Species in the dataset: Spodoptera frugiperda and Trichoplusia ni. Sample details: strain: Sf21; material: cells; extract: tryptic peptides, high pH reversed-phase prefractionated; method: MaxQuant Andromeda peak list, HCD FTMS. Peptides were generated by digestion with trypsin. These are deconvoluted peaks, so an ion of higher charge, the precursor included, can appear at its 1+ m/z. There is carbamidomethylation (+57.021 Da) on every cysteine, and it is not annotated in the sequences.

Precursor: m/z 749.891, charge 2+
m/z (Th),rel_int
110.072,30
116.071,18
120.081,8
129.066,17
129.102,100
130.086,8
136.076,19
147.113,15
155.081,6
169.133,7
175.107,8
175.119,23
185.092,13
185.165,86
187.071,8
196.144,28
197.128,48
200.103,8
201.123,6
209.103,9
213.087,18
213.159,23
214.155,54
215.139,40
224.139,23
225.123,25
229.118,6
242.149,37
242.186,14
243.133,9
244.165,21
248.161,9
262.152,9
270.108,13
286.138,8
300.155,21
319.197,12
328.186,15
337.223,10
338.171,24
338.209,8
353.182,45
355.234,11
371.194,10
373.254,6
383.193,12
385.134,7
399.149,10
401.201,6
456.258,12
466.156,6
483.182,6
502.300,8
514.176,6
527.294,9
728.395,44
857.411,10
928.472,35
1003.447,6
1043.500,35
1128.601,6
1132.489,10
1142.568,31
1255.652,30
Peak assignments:
116.071: y1+ +P
244.165: y2+ +K
1128.601: y11+
243.133: b2+ +EL
371.194: b3+ +Q
225.123: b2-H2O+
353.182: b3-H2O+
215.139: a2+
Putative peptide: ELQANGELDATLKP - 0.90
Modified residues: none; Elemental formula: C64H107N17O24; Calculated mass: 1497.7675 Da; Intensity explained: 14%; Cleavages seen: 4 of 13; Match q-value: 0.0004; Protein: Glutaredoxin-3 (LOC118269998, A0A2H1WA34); Position in protein: 207-220; Species: Spodoptera frugiperda